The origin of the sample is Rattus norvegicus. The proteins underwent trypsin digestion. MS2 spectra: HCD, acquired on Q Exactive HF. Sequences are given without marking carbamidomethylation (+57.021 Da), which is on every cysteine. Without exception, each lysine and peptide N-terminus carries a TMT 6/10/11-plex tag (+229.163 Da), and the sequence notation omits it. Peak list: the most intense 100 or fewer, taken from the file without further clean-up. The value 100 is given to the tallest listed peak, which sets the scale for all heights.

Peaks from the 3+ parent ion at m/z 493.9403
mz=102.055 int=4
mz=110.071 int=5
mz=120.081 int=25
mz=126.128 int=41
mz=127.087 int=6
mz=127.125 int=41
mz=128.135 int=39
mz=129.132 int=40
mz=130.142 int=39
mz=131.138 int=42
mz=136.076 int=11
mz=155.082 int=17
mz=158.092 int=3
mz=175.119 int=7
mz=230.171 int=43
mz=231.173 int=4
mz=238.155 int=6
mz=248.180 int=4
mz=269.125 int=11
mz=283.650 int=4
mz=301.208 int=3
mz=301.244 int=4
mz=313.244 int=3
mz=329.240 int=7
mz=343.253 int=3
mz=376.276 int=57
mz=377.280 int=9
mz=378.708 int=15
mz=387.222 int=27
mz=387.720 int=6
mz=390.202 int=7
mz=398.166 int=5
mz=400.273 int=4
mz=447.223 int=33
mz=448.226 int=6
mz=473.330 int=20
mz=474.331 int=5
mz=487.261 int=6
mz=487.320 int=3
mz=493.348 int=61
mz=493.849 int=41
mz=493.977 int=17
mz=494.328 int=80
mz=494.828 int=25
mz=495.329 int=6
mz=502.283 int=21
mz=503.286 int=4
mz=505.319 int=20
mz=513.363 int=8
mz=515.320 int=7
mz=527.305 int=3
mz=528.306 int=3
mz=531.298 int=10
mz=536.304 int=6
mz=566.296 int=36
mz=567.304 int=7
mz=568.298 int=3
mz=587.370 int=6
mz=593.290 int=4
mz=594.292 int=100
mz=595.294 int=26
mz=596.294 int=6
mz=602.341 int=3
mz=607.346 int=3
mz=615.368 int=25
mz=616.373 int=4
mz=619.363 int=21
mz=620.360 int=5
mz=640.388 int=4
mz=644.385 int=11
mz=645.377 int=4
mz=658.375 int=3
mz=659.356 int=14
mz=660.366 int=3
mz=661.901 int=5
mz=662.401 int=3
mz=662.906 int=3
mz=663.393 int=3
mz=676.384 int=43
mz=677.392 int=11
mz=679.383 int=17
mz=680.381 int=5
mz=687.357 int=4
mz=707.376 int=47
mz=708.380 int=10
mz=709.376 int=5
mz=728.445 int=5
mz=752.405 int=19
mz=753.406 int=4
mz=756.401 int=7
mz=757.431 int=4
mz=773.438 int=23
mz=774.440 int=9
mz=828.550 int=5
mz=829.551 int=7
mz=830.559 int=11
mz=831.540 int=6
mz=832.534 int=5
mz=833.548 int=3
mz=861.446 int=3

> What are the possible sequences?
CGFLPGNEK
Chance of being right: 99%
Close rivals: none

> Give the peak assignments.
| m/z | ion |
|---|---|
| 102.055 | imm E |
| 120.081 | imm F |
| 126.128 | reporter |
| 127.087 | int. PG-CO |
| 127.125 | reporter |
| 128.135 | reporter |
| 129.132 | reporter |
| 130.142 | reporter |
| 131.138 | reporter |
| 155.082 | int. PG |
| 230.171 | tag ion |
| 231.173 | tag ion M+1 |
| 269.125 | int. PGN |
| 376.276 | y1 |
| 377.280 | y1 M+1 |
| 378.708 | y5-NH3 2+ |
| 387.222 | y5 2+ |
| 387.720 | y5 2+ M+1 |
| 390.202 | b1 |
| 398.166 | int. PGNE |
| 447.223 | b2 |
| 448.226 | b2 M+1 |
| 505.319 | y2 |
| 566.296 | a3 |
| 567.304 | a3 M+1 |
| 594.292 | b3 |
| 595.294 | b3 M+1 |
| 596.294 | b3 M+2 |
| 602.341 | y3-NH3 |
| 619.363 | y3 |
| 658.375 | y4-H2O |
| 659.356 | y4-NH3 |
| 660.366 | y4-NH3 M+1 |
| 676.384 | y4 |
| 677.392 | y4 M+1 |
| 679.383 | a4 |
| 680.381 | a4 M+1 |
| 707.376 | b4 |
| 708.380 | b4 M+1 |
| 773.438 | y5 |
| 774.440 | y5 M+1 |
| 861.446 | b6 |

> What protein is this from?
Proteasome activator complex subunit 2 (Psme2, Q63798), residues 90 to 98; the same sequence is also encoded elsewhere (other genes: 1).

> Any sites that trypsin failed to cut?
It has none.

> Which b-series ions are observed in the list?
b1, b2, b3, b4 and b6.